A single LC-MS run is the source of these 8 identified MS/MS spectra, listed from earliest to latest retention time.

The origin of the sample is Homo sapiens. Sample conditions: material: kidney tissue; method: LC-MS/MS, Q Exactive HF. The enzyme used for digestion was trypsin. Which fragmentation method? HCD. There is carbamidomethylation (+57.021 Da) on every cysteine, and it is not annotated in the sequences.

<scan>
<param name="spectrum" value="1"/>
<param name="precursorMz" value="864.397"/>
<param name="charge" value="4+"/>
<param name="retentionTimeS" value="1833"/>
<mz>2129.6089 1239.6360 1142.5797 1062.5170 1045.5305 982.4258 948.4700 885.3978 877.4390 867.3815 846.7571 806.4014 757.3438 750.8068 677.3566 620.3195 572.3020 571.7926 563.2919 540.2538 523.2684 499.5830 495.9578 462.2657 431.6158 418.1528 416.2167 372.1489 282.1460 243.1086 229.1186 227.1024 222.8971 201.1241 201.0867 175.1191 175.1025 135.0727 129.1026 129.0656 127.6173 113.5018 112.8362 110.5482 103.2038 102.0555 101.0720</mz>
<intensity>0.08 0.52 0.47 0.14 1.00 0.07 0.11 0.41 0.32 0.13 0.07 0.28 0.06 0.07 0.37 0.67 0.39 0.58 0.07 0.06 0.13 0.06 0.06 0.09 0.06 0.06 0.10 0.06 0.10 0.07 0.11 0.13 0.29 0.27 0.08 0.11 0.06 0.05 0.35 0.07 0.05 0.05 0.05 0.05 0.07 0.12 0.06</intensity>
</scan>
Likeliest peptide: EVAENQQNQSSDPEEEKGSQPPPAAESQSSLR isolated at M+1
Confidence: 85%
Organism: Homo sapiens
Fragment annotation: 1045.5305 (y10), 620.3195 (y12++), 571.7926 (y11++), 1239.6360 (y12), 1142.5797 (y11), 677.3566 (y6), 877.4390 (y8), 806.4014 (y7), 201.1241 (a2), 1062.5170 (y20++), 227.1024 (internal PE), 523.2684 (y10++), 102.0555 (a1), 948.4700 (y9), 175.1191 (y1), 229.1186 (b2), 416.2167 (internal QSSL), 282.1460 (b3-H2O), 462.2657 (y4), 201.0867 (internal AE), 243.1086 (internal NQ), 372.1489 (internal ENQ), 101.0720 (Q immonium)

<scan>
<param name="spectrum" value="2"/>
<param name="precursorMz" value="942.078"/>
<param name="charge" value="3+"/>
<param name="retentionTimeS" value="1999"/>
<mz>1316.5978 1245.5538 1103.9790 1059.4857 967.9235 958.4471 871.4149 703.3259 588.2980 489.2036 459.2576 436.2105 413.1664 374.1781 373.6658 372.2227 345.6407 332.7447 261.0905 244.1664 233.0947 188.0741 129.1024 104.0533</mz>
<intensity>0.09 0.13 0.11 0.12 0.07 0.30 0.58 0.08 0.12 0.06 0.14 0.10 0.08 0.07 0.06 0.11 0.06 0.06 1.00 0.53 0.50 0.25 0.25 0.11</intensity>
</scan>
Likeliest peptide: MEIDESNAGSSKEEAGETSPADESGAPK isolated at M+1
Confidence: 90%
Organism: Homo sapiens
Fragment annotation: 261.0905 (b2), 871.4149 (y9), 244.1664 (y2), 233.0947 (a2), 958.4471 (y10), 129.1024 (y1-H2O), 459.2576 (y5), 1245.5538 (y13), 1059.4857 (y11), 588.2980 (y6), 104.0533 (M immonium), 372.2227 (y4), 436.2105 (y9++), 1316.5978 (y14), 703.3259 (y7), 413.1664 (internal PADE), 374.1781 (b3), 489.2036 (b4)

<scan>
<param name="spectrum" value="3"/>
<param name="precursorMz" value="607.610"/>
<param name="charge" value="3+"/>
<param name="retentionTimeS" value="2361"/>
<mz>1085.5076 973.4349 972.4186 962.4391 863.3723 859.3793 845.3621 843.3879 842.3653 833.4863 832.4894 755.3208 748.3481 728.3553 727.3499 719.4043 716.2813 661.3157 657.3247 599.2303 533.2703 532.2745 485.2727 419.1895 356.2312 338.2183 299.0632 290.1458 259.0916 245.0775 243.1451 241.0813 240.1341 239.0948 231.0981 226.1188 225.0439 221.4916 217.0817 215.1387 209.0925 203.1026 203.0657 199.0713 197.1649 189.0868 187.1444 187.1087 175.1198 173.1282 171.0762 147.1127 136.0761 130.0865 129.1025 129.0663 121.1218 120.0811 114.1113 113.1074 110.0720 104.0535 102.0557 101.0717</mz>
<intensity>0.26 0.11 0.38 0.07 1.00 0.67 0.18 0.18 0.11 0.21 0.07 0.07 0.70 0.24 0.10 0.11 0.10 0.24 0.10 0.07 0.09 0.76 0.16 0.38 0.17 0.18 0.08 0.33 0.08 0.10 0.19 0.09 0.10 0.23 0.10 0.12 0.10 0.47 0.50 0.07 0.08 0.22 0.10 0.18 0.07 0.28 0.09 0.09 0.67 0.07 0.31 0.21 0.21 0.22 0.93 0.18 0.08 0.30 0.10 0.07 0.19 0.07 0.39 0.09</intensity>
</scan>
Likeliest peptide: NKLEGDSDVDSELEDR
Confidence: 99%
Organism: Homo sapiens
Fragment annotation: 863.3723 (y7), 532.2745 (y4), 748.3481 (y6), 859.3793 (b8), 175.1198 (y1), 217.0817 (internal SE), 102.0557 (E immonium), 419.1895 (y3), 290.1458 (y2), 189.0868 (internal SE-CO), 661.3157 (y5), 243.1451 (b2), 338.2183 (b3-H2O), 845.3621 (y7-H2O), 199.0713 (internal SE-H2O), 356.2312 (b3), 485.2727 (b4), 226.1188 (b2-NH3), 657.3247 (b6), 245.0775 (internal ED), 203.0657 (internal DS), 962.4391 (y8)

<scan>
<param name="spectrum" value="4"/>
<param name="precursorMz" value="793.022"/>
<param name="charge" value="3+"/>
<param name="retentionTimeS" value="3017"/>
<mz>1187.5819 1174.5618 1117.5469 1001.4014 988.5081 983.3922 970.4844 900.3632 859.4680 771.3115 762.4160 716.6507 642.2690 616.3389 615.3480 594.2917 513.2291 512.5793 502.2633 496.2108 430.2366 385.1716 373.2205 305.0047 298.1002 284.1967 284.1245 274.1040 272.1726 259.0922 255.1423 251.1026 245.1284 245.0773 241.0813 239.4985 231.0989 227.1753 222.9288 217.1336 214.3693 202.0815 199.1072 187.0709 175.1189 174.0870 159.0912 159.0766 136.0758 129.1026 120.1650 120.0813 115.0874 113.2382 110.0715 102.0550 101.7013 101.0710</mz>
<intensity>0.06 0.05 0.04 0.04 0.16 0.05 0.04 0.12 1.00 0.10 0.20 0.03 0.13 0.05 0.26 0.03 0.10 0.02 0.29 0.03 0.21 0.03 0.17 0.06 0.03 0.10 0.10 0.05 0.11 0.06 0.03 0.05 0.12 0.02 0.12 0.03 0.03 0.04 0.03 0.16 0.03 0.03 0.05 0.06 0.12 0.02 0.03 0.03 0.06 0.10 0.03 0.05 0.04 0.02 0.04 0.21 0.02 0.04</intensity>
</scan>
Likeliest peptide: PGETQEEETNSGEEPFIETPR isolated at M+1
Confidence: 90%
Organism: Homo sapiens
Fragment annotation: 859.4680 (y7), 502.2633 (y4), 615.3480 (y5), 102.0550 (E immonium), 430.2366 (y7++), 762.4160 (y6), 373.2205 (y3), 217.1336 (internal PF-CO), 988.5081 (y8), 642.2690 (b6), 900.3632 (b8), 241.0813 (internal EE-H2O), 175.1189 (y1), 245.1284 (internal PF), 272.1726 (y2), 513.2291 (b5), 284.1245 (b3), 771.3115 (b7), 259.0922 (internal EE), 187.0709 (internal GE), 1174.5618 (y10), 274.1040 (internal SGE), 199.1072 (internal TP), 120.0813 (F immonium), 983.3922 (b9-H2O), 1001.4014 (b9), 970.4844 (y8-H2O), 1117.5469 (y9), 101.0710 (Q immonium), 202.0815 (internal NS), 255.1423 (y2-NH3), 159.0766 (internal GE-CO), 385.1716 (b4), 496.2108 (b5-NH3), 231.0989 (internal ET), 174.0870 (internal NS-CO)

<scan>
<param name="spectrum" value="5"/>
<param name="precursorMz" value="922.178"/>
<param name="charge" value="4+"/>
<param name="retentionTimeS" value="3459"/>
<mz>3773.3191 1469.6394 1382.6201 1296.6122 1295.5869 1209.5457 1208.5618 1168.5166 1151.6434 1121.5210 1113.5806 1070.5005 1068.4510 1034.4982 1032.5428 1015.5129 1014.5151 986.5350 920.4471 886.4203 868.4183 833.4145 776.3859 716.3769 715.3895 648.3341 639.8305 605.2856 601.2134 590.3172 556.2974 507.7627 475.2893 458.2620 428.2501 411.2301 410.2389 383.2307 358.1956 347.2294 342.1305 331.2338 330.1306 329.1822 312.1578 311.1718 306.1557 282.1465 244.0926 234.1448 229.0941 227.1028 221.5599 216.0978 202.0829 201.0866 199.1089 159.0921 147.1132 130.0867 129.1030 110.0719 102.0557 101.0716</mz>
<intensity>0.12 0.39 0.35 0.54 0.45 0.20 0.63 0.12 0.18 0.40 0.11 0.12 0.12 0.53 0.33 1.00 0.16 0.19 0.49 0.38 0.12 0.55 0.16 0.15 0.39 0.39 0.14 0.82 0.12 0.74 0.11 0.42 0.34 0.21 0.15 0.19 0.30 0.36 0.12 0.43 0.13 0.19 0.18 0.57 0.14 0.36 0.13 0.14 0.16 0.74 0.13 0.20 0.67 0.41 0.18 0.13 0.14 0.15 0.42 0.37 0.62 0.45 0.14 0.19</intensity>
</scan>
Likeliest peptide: QSLVPAHPMAPPSPSTTSSNNNSSSSSNSGWDQLSK isolated at M+1
Confidence: 90%
Organism: Homo sapiens
Fragment annotation: 1015.5129 (b10-NH3), 605.2856 (internal PAHPMA), 590.3172 (y5), 234.1448 (y2), 1208.5618 (y11), 129.1030 (y1-H2O), 329.1822 (b3), 833.4145 (y7), 1034.4982 (y9), 920.4471 (y8), 1295.5869 (y12), 110.0719 (H immonium), 347.2294 (y3), 507.7627 (b10-H2O++), 147.1132 (y1), 216.0978 (b2), 1121.5210 (y10), 648.3341 (b13-H2O++), 1469.6394 (y14), 715.3895 (b7-H2O), 130.0867 (y1-NH3), 311.1718 (b3-H2O), 1382.6201 (y13), 475.2893 (y4), 410.2389 (b4-H2O), 458.2620 (y4-NH3), 101.0716 (a1), 202.0829 (internal SN), 776.3859 (y6), 1014.5151 (b10-H2O), 244.0926 (internal DQ), 716.3769 (b7-NH3), 428.2501 (b4), 159.0921 (W immonium), 282.1465 (internal PPS), 312.1578 (b3-NH3), 229.0941 (internal NN), 306.1557 (internal PAH), 358.1956 (b7-H2O++)

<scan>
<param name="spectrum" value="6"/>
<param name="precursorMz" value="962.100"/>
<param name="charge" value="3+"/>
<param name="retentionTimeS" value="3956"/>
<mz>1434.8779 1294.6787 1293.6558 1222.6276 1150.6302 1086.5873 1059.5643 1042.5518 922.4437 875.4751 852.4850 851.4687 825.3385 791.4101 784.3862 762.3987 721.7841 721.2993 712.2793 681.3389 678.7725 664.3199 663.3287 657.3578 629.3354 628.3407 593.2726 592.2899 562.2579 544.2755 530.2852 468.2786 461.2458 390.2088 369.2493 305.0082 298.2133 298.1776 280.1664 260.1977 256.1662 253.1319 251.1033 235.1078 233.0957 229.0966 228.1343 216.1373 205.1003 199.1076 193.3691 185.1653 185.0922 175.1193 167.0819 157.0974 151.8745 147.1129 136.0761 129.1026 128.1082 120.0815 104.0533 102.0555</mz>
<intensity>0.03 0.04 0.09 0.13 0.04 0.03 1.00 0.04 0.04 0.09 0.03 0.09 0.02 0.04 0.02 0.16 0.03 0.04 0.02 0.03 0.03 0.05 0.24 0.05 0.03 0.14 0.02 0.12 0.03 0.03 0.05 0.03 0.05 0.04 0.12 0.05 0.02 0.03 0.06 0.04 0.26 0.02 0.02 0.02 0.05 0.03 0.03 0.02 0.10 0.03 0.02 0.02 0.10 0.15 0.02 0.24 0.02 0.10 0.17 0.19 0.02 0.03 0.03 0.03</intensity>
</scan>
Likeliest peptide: TMNNSAENHTANSSMAYPSLVAMASQR isolated at M+1
Confidence: 90%
Organism: Homo sapiens
Fragment annotation: 1059.5643 (y10), 663.3287 (y6), 157.0974 (internal PS-CO), 136.0761 (Y immonium), 762.3987 (y7), 175.1193 (y1), 1222.6276 (y11), 592.2899 (y5), 185.0922 (internal PS), 205.1003 (a2), 1293.6558 (y12), 875.4751 (y8), 280.1664 (internal PSL-H2O), 530.2852 (y10++), 233.0957 (b2), 461.2458 (y4), 721.2993 (b14-H2O++), 1042.5518 (y10-NH3), 390.2088 (y3), 298.1776 (internal PSL), 104.0533 (M immonium), 102.0555 (E immonium), 721.7841 (b14-NH3++), 167.0819 (internal PS-H2O), 235.1078 (internal AY)

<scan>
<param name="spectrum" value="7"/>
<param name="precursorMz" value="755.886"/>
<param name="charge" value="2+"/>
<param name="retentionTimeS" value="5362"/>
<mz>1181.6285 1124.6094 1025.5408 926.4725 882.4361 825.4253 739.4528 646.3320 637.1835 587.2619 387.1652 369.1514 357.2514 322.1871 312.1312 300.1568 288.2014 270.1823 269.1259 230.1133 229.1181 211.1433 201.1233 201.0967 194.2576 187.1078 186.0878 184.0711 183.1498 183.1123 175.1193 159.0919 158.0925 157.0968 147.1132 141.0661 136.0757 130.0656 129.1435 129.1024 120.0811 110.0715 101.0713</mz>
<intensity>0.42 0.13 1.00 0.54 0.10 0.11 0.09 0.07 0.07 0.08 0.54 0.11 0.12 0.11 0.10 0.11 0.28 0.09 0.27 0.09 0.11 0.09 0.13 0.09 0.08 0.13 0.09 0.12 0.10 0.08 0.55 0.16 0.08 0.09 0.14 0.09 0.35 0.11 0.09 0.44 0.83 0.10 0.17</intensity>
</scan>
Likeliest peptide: (carb)-GTQGVVTNFEIFR
Confidence: 99%
Organism: Homo sapiens
Fragment annotation: 1025.5408 (y8), 120.0811 (F immonium), 175.1193 (y1), 926.4725 (y7), 387.1652 (b4), 129.1024 (internal GV-CO), 1181.6285 (y10), 101.0713 (Q immonium), 201.1233 (internal VT), 1124.6094 (y9), 184.0711 (b2-H2O), 825.4253 (y6), 322.1871 (y2), 369.1514 (b4-H2O), 312.1312 (b3-H2O), 157.0968 (internal GV), 230.1133 (internal TQ), 186.0878 (internal QG), 158.0925 (y1-NH3), 183.1123 (internal VT-H2O)

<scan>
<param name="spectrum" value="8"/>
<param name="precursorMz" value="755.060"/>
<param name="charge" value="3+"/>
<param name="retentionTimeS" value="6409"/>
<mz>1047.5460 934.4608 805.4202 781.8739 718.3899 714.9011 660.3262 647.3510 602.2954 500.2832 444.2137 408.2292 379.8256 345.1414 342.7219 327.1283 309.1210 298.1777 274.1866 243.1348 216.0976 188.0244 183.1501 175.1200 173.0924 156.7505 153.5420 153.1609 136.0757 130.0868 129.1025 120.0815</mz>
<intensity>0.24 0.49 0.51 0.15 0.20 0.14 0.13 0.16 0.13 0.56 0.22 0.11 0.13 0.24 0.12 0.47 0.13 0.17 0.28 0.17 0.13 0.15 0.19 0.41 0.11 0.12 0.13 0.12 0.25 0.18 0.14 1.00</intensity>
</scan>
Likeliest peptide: ETNVPISFSQLLESAFPEVR
Confidence: 99%
Organism: Homo sapiens
Fragment annotation: 120.0815 (F immonium), 500.2832 (y4), 805.4202 (y7), 934.4608 (y8), 327.1283 (b3-H2O), 175.1200 (y1), 274.1866 (y2), 345.1414 (b3), 1047.5460 (y9), 444.2137 (b4), 718.3899 (y6), 243.1348 (internal LE), 298.1777 (internal PIS), 647.3510 (y5), 216.0976 (internal TN)